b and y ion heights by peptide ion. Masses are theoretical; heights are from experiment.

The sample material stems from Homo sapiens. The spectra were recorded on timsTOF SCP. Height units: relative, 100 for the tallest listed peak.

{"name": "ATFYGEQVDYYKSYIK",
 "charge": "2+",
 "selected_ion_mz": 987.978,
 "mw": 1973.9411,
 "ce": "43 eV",
 "masses": [320.16,423.26,483.22,510.29,638.39,669.29,797.35,801.45,896.41,964.51,1011.44,1079.54,1178.61],
 "heights": [65,65,43,100,53,77,57,89,12,15,37,27,15],
 "ion": ["b3","y3","b4","y4","y5","b6","b7","y6","b8","y7","b9","y8","y9"]}

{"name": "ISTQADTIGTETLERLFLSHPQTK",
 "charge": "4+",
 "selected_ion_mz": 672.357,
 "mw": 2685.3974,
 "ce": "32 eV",
 "masses": [248.16,305.67,349.19,376.22,405.73,430.23,473.27,501.27,610.33,613.85,616.29,678.38,697.36,717.34,734.92,785.44,810.45,849.96,865.45,887.45,900.49,929.00,985.54,1036.06,1070.60,1093.58,1129.09,1226.70],
 "heights": [43,45,52,19,40,52,100,30,39,32,51,30,12,13,35,66,13,37,34,9,29,50,36,35,13,64,11,29],
 "ion": ["y2","y5^2","y6^2","y3","y7^2","b4","y4","b5","y5","y10^2","b6","y11^2","y6","b7","y12^2","y13^2","y7","y14^2","b16^2","b9","y15^2","y16^2","y17^2","y18^2","y9","y19^2","y20^2","y10"]}

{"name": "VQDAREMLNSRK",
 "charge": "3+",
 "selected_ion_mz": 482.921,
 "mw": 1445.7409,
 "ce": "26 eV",
 "masses": [350.17,390.25,472.24,504.29,529.26,552.80,610.31,617.37,674.34,699.34,830.38,877.46],
 "heights": [89,25,84,27,47,91,100,30,65,15,19,17],
 "ion": ["b6^2","y3","b8^2","y4","b9^2","y9^2","y10^2","y5","y11^2","b6","b7","y7"]}

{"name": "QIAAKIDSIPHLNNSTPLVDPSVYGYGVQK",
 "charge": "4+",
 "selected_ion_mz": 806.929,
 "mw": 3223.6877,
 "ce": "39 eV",
 "masses": [242.15,275.17,313.19,431.26,512.32,549.28,587.83,594.32,625.40,644.37,651.35,656.33,701.40,740.43,758.42,814.41,827.46,852.46,900.98,912.46,913.48,940.55,957.53,1000.51,1097.56,1212.59],
 "heights": [98,94,60,69,51,89,54,63,53,28,74,52,28,10,51,79,100,60,76,85,36,51,36,63,41,57],
 "ion": ["b2","y2","b3","y4","b5","y10^2","b11^2","y5","b6","b12^2","y6","y12^2","b13^2","b7","b14^2","y7","b8","b16^2","b17^2","y17^2","y8","b9","b18^2","y9","y10","y11"]}

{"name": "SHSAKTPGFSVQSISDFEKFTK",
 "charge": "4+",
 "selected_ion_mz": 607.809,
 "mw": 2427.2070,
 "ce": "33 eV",
 "masses": [225.10,248.16,312.13,383.17,383.70,395.23,400.22,457.73,500.75,501.25,511.26,523.32,550.28,557.79,601.31,612.31,614.31,652.37,657.83,665.34,799.43,831.92,913.45,914.46,1000.48,1001.49,1017.50,1102.57,1114.58,1201.61],
 "heights": [37,35,38,33,31,51,18,52,70,46,46,33,100,29,33,25,30,23,39,29,11,20,36,14,5,12,5,4,12,4],
 "ion": ["b2","y2","b3","b4","b8^2","y3","y6^2","y7^2","b10^2","y8^2","b5","y4","b11^2","y9^2","y10^2","b6","b12^2","y5","b13^2","y11^2","y6","y14^2","b9","y7","b10","y8","b19^2","y20^2","y9","y10"]}

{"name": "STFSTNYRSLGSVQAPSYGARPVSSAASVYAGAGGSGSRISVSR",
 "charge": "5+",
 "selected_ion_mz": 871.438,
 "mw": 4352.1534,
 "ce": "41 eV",
 "masses": [262.15,567.30,595.82,631.33,651.31,712.87,762.40,764.87,800.39,805.92,1190.62],
 "heights": [48,80,100,64,55,21,88,55,47,57,87],
 "ion": ["y2","y12^2","y13^2","y14^2","b12^2","y15^2","y16^2","b14^2","b15^2","y17^2","y13"]}

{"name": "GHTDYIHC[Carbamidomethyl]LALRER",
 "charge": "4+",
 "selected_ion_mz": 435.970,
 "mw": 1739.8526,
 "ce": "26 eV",
 "masses": [296.14,304.16,379.24,411.16,459.25,460.26,527.78,573.35,574.23,584.32,641.31,644.38,665.86,723.37,757.47,773.89,917.50],
 "heights": [37,49,41,44,56,100,44,26,53,50,30,24,38,31,34,51,14],
 "ion": ["b3","y2","y6^2","b4","y7^2","y3","y8^2","y4","b5","y9^2","b11^2","y5","y10^2","y11^2","y6","y12^2","y7"]}

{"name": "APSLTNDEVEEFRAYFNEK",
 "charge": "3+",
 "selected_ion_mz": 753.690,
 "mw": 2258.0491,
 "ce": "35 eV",
 "masses": [256.13,369.21,390.20,470.26,537.27,537.77,584.30,602.29,666.81,699.33,700.33,716.35,744.85,771.37,780.37,780.87,838.38,895.41,927.44,927.47,945.93,1002.47,1045.99,1056.48,1056.98,1094.51,1332.62],
 "heights": [62,61,40,50,67,70,39,97,41,66,51,85,67,24,36,88,100,85,54,40,42,52,22,29,72,26,22],
 "ion": ["b3","b4","y3","b5","y4","y8^2","b6","y9^2","y10^2","b7","y5","y11^2","b13^2","y6","b14^2","y12^2","y13^2","y14^2","b9","y7","y15^2","y16^2","y17^2","b10","b18^2","y18^2","y10"]}

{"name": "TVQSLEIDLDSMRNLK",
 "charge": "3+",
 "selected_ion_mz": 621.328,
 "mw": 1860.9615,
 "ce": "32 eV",
 "masses": [260.20,329.18,331.19,488.77,530.34,546.28,602.82,658.34,661.38,667.34,723.88,748.41,767.40,771.42,831.43,863.44,886.45,976.52,999.54,1091.55,1204.64],
 "heights": [29,45,6,100,16,76,46,54,45,36,36,34,21,44,61,26,30,14,41,7,9],
 "ion": ["y2","b3","y5^2","y8^2","y4","y9^2","y10^2","b6","y5","y11^2","y12^2","y6","y13^2","b7","y14^2","y7","b8","y8","b9","y9","y10"]}